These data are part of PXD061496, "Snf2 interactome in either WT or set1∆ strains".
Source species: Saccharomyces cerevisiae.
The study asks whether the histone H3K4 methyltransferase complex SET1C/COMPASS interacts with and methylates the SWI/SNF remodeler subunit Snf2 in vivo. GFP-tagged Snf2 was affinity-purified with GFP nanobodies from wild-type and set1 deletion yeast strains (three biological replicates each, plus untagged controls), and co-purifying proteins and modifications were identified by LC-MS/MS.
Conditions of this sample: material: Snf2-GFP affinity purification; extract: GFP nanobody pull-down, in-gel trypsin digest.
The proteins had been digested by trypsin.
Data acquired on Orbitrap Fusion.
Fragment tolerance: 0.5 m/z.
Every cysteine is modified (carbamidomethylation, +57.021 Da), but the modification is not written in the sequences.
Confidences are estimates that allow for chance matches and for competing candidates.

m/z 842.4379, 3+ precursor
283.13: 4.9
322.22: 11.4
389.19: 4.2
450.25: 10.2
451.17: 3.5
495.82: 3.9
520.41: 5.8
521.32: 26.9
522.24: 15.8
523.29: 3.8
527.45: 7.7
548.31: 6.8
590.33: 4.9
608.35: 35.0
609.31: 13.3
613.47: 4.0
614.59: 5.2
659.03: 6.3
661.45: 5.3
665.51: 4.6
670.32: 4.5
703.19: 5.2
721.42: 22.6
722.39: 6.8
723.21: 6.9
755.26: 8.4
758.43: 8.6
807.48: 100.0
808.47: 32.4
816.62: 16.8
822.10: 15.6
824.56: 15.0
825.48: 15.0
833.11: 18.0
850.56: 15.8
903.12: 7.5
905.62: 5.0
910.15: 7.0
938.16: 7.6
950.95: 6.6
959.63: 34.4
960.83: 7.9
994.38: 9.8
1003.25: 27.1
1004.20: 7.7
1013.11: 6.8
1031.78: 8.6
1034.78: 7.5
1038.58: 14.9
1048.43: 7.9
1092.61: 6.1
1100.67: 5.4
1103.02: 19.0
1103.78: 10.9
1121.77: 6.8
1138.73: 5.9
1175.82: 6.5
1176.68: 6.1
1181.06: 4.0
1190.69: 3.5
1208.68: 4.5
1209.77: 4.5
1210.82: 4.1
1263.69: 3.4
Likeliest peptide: GEHISAIVPGQS[Formyl]ISGTLELSAQFR [30%]
Ion assignments:
m/z 322.22: y2
m/z 450.25: y3
m/z 521.32: y4
m/z 608.35: y5
m/z 721.42: y6
m/z 850.56: y7
m/z 1121.77: y10
m/z 1208.68: y11
m/z 661.45: y12^2
m/z 807.48: b8
m/z 903.12: b18^2
m/z 959.63: b19^2
m/z 1003.25: b20^2
m/z 1038.58: b21^2
m/z 1103.02: b22^2
m/z 590.33: y5-H2O
m/z 1190.69: y11-H2O
m/z 994.38: b20-H2O^2 or b20-NH3^2
m/z 451.17: y3 iso1
m/z 609.31: y5 iso1
m/z 808.47: b8 iso1